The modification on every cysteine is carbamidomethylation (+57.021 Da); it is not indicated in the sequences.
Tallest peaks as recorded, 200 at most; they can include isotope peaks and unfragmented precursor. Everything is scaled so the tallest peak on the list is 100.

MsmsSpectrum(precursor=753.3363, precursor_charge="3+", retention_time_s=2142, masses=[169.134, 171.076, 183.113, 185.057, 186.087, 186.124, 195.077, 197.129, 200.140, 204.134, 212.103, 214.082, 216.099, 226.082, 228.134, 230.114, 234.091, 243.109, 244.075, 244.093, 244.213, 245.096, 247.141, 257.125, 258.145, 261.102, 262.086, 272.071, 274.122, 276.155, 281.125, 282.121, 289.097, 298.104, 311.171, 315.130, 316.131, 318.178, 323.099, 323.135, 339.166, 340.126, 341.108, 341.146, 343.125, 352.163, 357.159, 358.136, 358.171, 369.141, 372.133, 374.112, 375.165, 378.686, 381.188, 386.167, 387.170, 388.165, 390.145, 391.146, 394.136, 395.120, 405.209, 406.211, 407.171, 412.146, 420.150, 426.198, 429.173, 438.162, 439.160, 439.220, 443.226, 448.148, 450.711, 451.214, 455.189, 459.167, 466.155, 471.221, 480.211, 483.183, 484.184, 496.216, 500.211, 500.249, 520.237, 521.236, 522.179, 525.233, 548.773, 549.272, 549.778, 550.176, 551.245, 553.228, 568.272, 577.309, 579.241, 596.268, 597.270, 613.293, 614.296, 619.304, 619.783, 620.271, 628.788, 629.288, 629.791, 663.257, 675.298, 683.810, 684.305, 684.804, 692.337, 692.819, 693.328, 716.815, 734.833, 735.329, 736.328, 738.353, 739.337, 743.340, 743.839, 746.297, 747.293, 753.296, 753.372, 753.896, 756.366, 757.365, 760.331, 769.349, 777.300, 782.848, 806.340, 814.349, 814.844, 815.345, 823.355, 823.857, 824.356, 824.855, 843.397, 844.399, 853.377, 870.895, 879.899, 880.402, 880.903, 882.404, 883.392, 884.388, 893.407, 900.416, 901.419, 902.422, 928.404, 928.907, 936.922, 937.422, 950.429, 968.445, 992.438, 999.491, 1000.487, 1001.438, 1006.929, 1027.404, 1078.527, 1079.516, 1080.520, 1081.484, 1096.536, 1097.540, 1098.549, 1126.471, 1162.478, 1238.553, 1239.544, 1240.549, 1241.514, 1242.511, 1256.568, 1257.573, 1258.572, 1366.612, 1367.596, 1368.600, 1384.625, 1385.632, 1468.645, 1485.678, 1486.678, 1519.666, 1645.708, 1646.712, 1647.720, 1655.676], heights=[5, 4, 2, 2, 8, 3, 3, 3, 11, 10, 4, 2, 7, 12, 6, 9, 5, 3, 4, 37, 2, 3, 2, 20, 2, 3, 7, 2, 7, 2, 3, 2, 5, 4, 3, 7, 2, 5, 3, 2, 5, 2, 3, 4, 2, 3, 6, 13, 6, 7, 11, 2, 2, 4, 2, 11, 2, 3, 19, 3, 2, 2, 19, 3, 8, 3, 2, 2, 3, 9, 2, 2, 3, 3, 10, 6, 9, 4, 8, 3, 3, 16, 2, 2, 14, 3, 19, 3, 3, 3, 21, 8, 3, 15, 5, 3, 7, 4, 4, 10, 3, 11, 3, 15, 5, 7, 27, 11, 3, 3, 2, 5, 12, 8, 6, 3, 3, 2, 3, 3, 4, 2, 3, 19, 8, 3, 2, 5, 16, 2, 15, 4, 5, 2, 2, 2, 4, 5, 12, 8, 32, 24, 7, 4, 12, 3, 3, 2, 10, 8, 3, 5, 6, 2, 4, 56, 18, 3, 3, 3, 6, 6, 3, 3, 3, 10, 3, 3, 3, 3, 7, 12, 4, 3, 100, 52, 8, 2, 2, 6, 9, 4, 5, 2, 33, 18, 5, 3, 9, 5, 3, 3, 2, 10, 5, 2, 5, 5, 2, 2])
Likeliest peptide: AANENICTQCPVGSHVDSNGK - near certain, 99%
Mods: only the fixed ones
Molecular formula: C89H144N30O35S2
Monoisotopic mass: 2256.9852 Da
Bonds covered: 17 of 20
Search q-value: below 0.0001
Observed mass: 2256.987 Da
Order taken from the database: A1-N3, G20-K21
Peak assignments: 169.134 (internal-PV-CO), 186.087 (internal-AN), 186.124 (y2-H2O), 197.129 (internal-PV), 200.140 (internal-NI-CO), 204.134 (y2), 212.103 (internal-TQ-H2O), 216.099 (internal-NE-CO), 226.082 (internal-NE-H2O), 228.134 (internal-NI), 230.114 (internal-TQ), 234.091 (internal-CT-CO), 244.075 (internal-CT-H2O), 244.093 (internal-NE), 245.096 (internal-NE isotope), 257.125 (b3), 261.102 (internal-QC-CO), 262.086 (internal-CT), 274.122 (internal-IC), 282.121 (internal-GSH), 289.097 (internal-QC), 315.130 (internal-ANE), 316.131 (internal-ANE isotope), 318.178 (y3), 340.126 (internal-NEN-H2O), 352.163 (internal-HVD), 357.159 (internal-CPV), 358.136 (internal-NEN), 358.171 (a4), 369.141 (b4-NH3), 372.133 (internal-CTQ-H2O), 378.686 (y7++), 381.188 (internal-VGSH), 386.167 (b4), 387.170 (b4 isotope), 388.165 (internal-NIC), 390.145 (internal-CTQ), 391.146 (internal-CTQ isotope), 405.209 (y4), 406.211 (y4 isotope), 429.173 (internal-ANEN), 450.711 (y9++), 451.214 (y9++ isotope), 471.221 (internal-NENI), 483.183 (b5-NH3), 484.184 (b5-NH3 isotope), 500.211 (b5), 500.249 (y10++), 520.237 (y5), 521.236 (y5 isotope), 548.773 (y11++), 549.272 (y11++ isotope), 549.778 (y11++ 2nd isotope), 550.176 (internal-CTQC), 577.309 (internal-PVGSHV), 596.268 (b6-NH3), 597.270 (b6-NH3 isotope), 613.293 (b6), 614.296 (b6 isotope), 619.304 (y6), 619.783 (y12-H2O++), 620.271 (y12-NH3++), 628.788 (y12++), 629.288 (y12++ isotope), 629.791 (y12++ 2nd isotope), 683.810 (y13-H2O++), 684.305 (y13-NH3++), 684.804 (y13-NH3++ isotope), 692.819 (y13++), 734.833 (y14-NH3++), 735.329 (y14-NH3++ isotope), 738.353 (y7-H2O), 739.337 (y7-NH3), 743.340 (y14++), 743.839 (y14++ isotope), 756.366 (y7), 757.365 (y7 isotope), 814.349 (y15-H2O++), 814.844 (y15-NH3++), 815.345 (y15-NH3++ isotope), 823.355 (y15++), 823.857 (y15++ isotope), 824.356 (y15++ 2nd isotope), 824.855 (y15++ 3rd isotope), 843.397 (y8), 844.399 (y8 isotope), 870.895 (y16-H2O++), 879.899 (y16++), 880.402 (y16++ isotope), 880.903 (y16++ 2nd isotope), 882.404 (y9-H2O), 883.392 (y9-NH3), 884.388 (y9-NH3 isotope), 900.416 (y9), 901.419 (y9 isotope), 902.422 (y9 2nd isotope), 928.404 (y17-NH3++), 928.907 (y17-NH3++ isotope), 936.922 (y17++), 937.422 (y17++ isotope), 992.438 (y18-H2O++), 999.491 (y10), 1000.487 (y10 isotope), 1001.438 (y18++), 1078.527 (y11-H2O), 1079.516 (y11-NH3), 1080.520 (y11-NH3 isotope), 1096.536 (y11), 1097.540 (y11 isotope), 1098.549 (y11 2nd isotope), 1238.553 (y12-H2O), 1239.544 (y12-NH3), 1240.549 (y12-NH3 isotope), 1241.514 (b11-H2O), 1242.511 (b11-H2O isotope), 1256.568 (y12), 1257.573 (y12 isotope), 1258.572 (y12 2nd isotope), 1366.612 (y13-H2O), 1367.596 (y13-NH3), 1368.600 (y13-NH3 isotope), 1384.625 (y13), 1385.632 (y13 isotope), 1468.645 (y14-NH3), 1485.678 (y14), 1486.678 (y14 isotope), 1645.708 (y15), 1646.712 (y15 isotope), 1647.720 (y15 2nd isotope)

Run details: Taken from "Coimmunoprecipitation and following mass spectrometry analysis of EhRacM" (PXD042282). Species: Entamoeba histolytica HM-1:IMSS. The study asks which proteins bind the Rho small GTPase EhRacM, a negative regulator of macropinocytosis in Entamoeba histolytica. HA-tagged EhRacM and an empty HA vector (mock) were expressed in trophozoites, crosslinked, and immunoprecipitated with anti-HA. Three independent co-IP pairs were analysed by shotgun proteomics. Enzyme: trypsin. Mass spectrometer used: Orbitrap Fusion Lumos.